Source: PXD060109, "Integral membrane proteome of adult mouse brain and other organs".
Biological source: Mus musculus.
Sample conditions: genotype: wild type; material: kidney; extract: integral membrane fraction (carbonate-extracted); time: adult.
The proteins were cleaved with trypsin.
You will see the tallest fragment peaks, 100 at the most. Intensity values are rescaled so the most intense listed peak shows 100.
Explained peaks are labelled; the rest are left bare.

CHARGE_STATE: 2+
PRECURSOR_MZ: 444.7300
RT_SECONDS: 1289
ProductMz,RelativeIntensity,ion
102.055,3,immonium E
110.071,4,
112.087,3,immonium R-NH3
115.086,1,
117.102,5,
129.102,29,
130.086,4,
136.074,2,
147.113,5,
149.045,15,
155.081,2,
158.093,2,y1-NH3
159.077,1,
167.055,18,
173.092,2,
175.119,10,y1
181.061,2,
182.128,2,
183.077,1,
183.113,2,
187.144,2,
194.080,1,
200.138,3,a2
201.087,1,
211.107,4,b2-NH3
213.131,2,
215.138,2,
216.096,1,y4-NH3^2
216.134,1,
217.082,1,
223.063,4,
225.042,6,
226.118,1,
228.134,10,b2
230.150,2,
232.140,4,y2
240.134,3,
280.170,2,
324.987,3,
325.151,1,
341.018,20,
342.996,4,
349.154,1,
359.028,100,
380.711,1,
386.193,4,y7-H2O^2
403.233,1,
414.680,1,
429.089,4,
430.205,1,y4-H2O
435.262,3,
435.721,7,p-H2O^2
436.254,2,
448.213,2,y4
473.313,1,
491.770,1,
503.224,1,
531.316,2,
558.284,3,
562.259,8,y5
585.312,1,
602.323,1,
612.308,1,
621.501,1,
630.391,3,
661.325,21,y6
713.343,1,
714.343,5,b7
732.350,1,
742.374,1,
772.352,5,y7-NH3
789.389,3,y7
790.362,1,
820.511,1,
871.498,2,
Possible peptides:
  VQVNSEGR - 99%
Modified residues: none; Calculated mass: 887.4461 Da; Precursor mass error: -0.7 ppm; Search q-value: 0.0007; From protein: Pyridine nucleotide-disulfide oxidoreductase domain-containing protein 2 (Pyroxd2, Q3U4I7); Location: 314-321; Neutral mass: 887.445 Da